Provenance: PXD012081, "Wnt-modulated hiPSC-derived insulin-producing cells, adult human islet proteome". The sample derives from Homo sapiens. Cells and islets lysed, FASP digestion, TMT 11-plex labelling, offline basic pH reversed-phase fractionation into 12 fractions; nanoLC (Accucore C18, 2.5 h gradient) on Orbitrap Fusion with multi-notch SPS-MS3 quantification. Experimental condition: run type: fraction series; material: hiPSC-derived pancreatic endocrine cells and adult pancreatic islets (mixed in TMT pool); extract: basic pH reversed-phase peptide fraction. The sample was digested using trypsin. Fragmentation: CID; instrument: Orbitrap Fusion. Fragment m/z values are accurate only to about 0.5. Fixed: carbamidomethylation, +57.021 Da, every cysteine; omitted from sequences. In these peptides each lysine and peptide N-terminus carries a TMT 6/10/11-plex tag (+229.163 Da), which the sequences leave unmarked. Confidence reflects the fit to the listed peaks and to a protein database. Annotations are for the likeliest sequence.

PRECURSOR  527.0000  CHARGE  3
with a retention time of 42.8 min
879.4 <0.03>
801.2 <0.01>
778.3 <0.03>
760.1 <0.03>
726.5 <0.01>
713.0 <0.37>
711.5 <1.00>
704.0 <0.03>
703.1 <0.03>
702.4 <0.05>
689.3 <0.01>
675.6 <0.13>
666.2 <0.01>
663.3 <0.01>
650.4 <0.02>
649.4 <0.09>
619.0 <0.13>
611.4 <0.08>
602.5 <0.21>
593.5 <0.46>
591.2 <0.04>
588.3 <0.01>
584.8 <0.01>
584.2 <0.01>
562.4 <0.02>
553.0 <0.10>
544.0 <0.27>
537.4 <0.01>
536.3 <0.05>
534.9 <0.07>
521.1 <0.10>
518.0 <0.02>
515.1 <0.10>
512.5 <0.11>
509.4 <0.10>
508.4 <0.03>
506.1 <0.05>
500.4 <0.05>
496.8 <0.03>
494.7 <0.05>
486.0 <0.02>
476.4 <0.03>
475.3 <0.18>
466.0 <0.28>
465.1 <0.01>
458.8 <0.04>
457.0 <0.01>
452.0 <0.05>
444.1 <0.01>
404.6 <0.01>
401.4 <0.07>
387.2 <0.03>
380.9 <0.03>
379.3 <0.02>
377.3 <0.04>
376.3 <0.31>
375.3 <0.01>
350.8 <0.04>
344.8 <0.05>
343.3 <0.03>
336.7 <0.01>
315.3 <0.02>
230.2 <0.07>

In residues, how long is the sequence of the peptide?
7 residues in total.

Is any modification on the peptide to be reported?
Nope.

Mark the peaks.
343.3 b1
350.8 b2++
376.3 y1
377.3 y1 isotope
401.4 b3++
466.0 b4++
521.1 p-H2O+++
536.3 y2
537.4 y2 isotope
593.5 b6-H2O++
602.5 b6++
619.0 y6++
649.4 y3
650.4 y3 isotope
879.4 y5

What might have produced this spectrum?
1) IKTELCK (confident)